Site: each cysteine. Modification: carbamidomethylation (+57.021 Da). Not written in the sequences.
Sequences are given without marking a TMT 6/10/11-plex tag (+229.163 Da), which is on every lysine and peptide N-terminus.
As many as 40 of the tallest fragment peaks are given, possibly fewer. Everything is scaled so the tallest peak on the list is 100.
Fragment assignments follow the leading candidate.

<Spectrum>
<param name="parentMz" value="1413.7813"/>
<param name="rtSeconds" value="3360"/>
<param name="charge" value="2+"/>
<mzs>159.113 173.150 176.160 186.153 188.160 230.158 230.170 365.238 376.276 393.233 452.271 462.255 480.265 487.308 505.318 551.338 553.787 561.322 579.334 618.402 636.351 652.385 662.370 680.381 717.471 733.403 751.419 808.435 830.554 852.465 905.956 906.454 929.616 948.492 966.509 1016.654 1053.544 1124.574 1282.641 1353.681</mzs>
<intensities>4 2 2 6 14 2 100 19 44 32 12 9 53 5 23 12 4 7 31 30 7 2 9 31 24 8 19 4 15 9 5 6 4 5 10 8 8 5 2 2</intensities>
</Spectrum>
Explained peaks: y1 +K 376.276, y2 +E 505.318, y3 +L 618.402, y4 +V 717.471, y5 +I 830.554, y6 +V 929.616, y7 +S 1016.654, b1 +Y 393.233, b2 +S 480.265, b3 +V 579.334, b4 +T 680.381, b5 +A 751.419, b6 +T 852.465, b7 +N 966.509, b8 +S 1053.544, b9 +A 1124.574, b11 +GT 1282.641, b12 +A 1353.681, y2-H2O 487.308, b2-H2O 462.255, b3-H2O 561.322, b4-H2O 662.370, b5-H2O 733.403, b7-H2O 948.492, a1 365.238, a2 452.271, a3 551.338, a4 652.385, cleaved tag 230.170
Potential peptides:
- YSVTATNSAGTATENLSVIVLEK 99%
PTMs: only the fixed ones; Precursor mass error: +1.9 ppm; Backbone bonds with an ion: 18 of 22; Order not shown by the fragments: G10-T11, T13-L16

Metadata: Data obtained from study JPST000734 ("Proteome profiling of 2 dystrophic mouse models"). Sample: Mus musculus. Experimental condition: strain: C57BL/6 background; material: tibialis anterior muscle; health: mixed: healthy and Duchenne muscular dystrophy models; multiplexed genotypes: wild type, mdx, mdx52 (3 mice each); fraction: IEF fraction 58. Protein cleavage by trypsin. How were the spectra acquired? On Q Exactive, using HCD.